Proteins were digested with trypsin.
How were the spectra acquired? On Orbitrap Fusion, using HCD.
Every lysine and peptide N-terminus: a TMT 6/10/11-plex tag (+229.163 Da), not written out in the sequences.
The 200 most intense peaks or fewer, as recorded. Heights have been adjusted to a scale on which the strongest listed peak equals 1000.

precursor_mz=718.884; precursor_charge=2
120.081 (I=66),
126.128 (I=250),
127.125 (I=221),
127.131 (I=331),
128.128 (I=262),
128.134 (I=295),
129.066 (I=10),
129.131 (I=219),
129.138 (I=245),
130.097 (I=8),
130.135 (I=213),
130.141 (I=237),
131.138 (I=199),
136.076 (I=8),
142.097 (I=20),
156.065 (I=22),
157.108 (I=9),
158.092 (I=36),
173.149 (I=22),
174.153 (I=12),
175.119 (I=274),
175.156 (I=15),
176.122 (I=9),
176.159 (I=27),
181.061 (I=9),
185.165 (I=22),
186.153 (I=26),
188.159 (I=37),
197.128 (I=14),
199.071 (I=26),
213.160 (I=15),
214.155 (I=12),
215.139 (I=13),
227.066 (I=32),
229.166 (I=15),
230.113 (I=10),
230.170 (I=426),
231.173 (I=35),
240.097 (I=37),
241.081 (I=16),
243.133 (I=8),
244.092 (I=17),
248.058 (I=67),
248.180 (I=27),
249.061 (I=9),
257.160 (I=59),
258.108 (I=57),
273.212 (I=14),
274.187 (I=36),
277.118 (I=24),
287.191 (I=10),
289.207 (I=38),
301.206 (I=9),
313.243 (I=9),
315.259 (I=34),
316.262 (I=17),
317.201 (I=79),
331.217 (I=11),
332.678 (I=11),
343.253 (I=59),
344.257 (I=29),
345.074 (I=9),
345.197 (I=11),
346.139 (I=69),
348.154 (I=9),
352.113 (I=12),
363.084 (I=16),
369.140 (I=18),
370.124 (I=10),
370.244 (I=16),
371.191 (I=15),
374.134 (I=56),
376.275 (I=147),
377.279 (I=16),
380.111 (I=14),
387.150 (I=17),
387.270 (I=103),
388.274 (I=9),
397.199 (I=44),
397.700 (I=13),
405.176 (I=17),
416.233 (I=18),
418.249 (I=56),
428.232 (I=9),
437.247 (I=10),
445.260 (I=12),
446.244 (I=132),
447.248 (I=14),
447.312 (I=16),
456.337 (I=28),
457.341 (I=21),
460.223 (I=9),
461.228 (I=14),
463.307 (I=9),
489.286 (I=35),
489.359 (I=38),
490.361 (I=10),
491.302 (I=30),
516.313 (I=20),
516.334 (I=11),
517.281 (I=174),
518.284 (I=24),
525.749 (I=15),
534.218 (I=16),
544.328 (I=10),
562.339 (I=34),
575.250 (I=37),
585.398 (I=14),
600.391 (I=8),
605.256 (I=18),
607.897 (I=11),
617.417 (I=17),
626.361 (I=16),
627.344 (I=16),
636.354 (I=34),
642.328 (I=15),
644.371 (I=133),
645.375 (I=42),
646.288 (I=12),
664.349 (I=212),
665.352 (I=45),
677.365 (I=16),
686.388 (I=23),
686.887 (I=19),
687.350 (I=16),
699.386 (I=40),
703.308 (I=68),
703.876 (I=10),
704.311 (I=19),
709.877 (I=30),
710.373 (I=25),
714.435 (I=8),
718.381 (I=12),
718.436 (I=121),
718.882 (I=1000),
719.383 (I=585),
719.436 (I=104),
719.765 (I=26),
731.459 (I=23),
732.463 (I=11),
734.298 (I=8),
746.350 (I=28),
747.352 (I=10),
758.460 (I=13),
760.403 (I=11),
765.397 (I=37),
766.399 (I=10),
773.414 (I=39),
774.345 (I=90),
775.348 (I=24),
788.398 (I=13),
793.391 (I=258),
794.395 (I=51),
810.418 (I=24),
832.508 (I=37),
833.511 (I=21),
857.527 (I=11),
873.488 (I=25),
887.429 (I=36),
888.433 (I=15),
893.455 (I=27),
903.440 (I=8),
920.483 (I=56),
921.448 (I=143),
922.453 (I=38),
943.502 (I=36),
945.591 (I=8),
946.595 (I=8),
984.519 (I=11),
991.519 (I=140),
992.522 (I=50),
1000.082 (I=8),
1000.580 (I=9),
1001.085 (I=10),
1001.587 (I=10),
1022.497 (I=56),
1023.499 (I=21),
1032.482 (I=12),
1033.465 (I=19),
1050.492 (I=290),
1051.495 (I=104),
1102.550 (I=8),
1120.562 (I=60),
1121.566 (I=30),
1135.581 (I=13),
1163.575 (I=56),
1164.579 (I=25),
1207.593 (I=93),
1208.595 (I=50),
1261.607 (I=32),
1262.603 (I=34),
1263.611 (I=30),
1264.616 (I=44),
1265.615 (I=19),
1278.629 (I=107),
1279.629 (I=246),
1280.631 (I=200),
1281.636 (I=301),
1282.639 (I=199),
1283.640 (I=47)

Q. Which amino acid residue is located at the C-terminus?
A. Arginine, symbol R.

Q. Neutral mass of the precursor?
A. 1435.753 Da, calculated as (m/z − 1.00728) × 2.

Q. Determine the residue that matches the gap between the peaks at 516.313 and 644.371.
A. The difference is 128.058, which corresponds to glutamine (Q), residue mass 128.059.

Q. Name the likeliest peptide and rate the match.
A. SEAFEQEIVR 99%

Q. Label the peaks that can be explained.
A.
mz,ion
175.12,y1 +R
274.19,y2 +V
387.27,y3 +I
516.31,y4 +E
644.37,y5 +Q
773.41,y6 +E
920.48,y7 +F
991.52,y8 +A
1120.56,y9 +E
317.20,b1 +S
446.24,b2 +E
517.28,b3 +A
664.35,b4 +F
793.39,b5 +E
921.45,b6 +Q
1050.49,b7 +E
1163.58,b8 +I
157.11,y1-H2O
158.09,y1-NH3
257.16,y2-NH3
370.24,y3-NH3
626.36,y5-H2O
627.34,y5-NH3
1102.55,y9-H2O
428.23,b2-H2O
903.44,b6-H2O
1032.48,b7-H2O
1033.47,b7-NH3
289.21,a1
418.25,a2
489.29,a3
636.35,a4
765.40,a5
893.46,a6
1022.50,a7
1135.58,a8
709.88,p-H2O++
718.88,p++
185.17,internal IV-CO
213.16,internal IV
215.14,internal EI-CO
230.11,internal EQ-CO
240.10,internal EQ-H2O
243.13,internal EI
258.11,internal EQ
277.12,internal FE
348.15,internal EAF
369.14,internal EQE-H2O
371.19,internal QEI
387.15,internal EQE
405.18,internal FEQ
534.22,internal FEQE
120.08,imm. F
230.17,intact tag
126.13,reporter ion
127.13,reporter ion
127.13,reporter ion
128.13,reporter ion
128.13,reporter ion
129.13,reporter ion
129.14,reporter ion
130.14,reporter ion
130.14,reporter ion
131.14,reporter ion
176.12,y1 13C
231.17,intact tag 13C
388.27,y3 13C
447.25,b2 13C
518.28,b3 13C
645.38,y5 13C
665.35,b4 13C
710.37,p-H2O++ 13C
719.38,p++ 13C
766.40,a5 13C
794.40,b5 13C
922.45,b6 13C
992.52,y8 13C
1023.50,a7 13C
1051.50,b7 13C
1121.57,y9 13C
1164.58,b8 13C

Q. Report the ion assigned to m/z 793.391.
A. At m/z 793.391 the ion is b5, which denotes the first 5 residues (SEAFE), charge 1+.

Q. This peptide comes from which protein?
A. Alanine--tRNA ligase, cytoplasmic (AlaRS, Q9VLM8), residues 767 to 776 (not unique: other genes encoding it, 1).